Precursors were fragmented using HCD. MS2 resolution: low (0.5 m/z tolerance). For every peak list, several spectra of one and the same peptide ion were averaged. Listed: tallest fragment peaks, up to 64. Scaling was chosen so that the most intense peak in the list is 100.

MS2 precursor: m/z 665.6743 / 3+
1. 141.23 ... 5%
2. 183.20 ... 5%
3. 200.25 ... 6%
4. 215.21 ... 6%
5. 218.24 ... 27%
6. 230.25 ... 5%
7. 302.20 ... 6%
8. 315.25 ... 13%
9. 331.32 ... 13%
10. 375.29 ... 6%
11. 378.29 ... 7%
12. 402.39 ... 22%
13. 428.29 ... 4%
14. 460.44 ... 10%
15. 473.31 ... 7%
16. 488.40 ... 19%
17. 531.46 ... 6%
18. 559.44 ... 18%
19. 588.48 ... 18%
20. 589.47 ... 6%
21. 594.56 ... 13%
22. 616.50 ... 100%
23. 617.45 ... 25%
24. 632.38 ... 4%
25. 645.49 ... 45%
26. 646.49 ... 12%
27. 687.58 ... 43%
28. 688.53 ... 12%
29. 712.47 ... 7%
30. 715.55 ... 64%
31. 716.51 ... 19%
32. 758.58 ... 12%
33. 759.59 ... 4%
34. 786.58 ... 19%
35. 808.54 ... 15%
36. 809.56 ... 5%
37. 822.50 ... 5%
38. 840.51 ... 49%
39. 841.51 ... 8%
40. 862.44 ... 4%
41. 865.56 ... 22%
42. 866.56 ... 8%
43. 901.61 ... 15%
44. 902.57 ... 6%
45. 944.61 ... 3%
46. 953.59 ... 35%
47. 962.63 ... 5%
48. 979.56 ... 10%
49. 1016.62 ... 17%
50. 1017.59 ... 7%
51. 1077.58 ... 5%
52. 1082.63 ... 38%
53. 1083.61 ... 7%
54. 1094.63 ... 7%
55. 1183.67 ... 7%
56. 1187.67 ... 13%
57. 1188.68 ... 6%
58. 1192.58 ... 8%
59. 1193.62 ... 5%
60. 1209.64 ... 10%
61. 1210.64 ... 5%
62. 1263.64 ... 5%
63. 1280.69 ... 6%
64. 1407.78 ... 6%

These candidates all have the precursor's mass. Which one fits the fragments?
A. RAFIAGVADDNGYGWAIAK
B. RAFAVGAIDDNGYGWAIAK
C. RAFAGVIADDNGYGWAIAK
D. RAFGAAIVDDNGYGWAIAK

The answer is A. b and y ions matched to peaks: 22 for A, 17 for B, 19 for C and 18 for D.

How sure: 99%
Peak identities: 218.24: y2; 331.32: y3; 375.29: b3; 402.39: y4; 460.44: a4; 488.40: b4; 531.46: a5; 559.44: b5; 588.48: y5; 589.47: y5 isotope; 594.56: b12²⁺; 616.50: b6; 617.45: b6 isotope; 645.49: y6; 646.49: y6 isotope; 687.58: a7; 715.55: b7; 716.51: b7 isotope; 758.58: a8; 786.58: b8; 808.54: y7; 809.56: y7 isotope; 865.56: y8; 866.56: y8 isotope; 901.61: b9; 902.57: b9 isotope; 962.63: y9-NH3; 979.56: y9; 1016.62: b10; 1017.59: b10 isotope; 1077.58: y10-NH3; 1094.63: y10; 1187.67: b12; 1188.68: b12 isotope; 1192.58: y11-NH3; 1193.62: y11-NH3 isotope; 1209.64: y11; 1210.64: y11 isotope; 1263.64: y12-NH3; 1280.69: y12; 1407.78: b14